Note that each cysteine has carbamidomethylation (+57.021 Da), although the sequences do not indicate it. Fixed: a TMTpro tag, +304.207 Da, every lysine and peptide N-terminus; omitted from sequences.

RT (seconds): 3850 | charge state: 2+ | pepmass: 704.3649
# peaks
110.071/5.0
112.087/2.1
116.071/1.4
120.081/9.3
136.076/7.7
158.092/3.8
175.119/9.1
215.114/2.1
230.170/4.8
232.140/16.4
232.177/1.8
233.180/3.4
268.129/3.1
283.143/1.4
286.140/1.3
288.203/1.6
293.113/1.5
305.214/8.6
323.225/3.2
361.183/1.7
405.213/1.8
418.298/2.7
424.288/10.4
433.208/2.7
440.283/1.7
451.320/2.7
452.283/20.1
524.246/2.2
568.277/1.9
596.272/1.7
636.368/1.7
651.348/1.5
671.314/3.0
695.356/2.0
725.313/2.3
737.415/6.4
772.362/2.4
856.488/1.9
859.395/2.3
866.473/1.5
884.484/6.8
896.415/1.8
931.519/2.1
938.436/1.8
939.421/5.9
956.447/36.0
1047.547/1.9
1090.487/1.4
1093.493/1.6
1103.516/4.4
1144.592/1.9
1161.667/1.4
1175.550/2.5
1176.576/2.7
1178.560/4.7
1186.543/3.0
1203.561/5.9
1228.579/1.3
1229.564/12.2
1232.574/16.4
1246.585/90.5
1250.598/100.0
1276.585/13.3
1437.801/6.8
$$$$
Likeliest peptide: FPSTFYEGR, confident, 99%
Modifications: only the fixed ones | Formula: C60[13C]7H95N13[15N]2O18 | Precursor error: -0.2 ppm | Intensity explained: 36% | Bond coverage: 8 of 8 | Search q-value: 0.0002 | Protein's organism: Rattus norvegicus | Measured neutral mass: 1406.715 Da
Marked peaks: 112.087: imm(R-NH3); 120.081: imm(F); 136.076: imm(Y); 158.092: y1-NH3; 175.119: y1; 215.114: y2-NH3; 232.140: y2; 268.129: PST-H2O internal; 286.140: PST internal; 305.214: intact tag; 361.183: y3; 424.288: a1; 433.208: PSTF internal; 452.283: b1; 524.246: y4; 596.272: PSTFY internal; 636.368: b3; 671.314: y5; 695.356: parent-H2O++; 725.313: PSTFYE internal; 737.415: b4; 772.362: y6; 856.488: a5; 859.395: y7; 866.473: b5-H2O; 884.484: b5; 938.436: y8-H2O; 939.421: y8-NH3; 956.447: y8; 1047.547: b6

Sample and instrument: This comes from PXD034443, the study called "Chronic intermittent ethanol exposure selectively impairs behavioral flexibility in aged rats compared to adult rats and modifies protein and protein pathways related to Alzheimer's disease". The biological material was derived from Rattus norvegicus. The protein sample was treated with trypsin for digestion. Instrument = Q Exactive HF.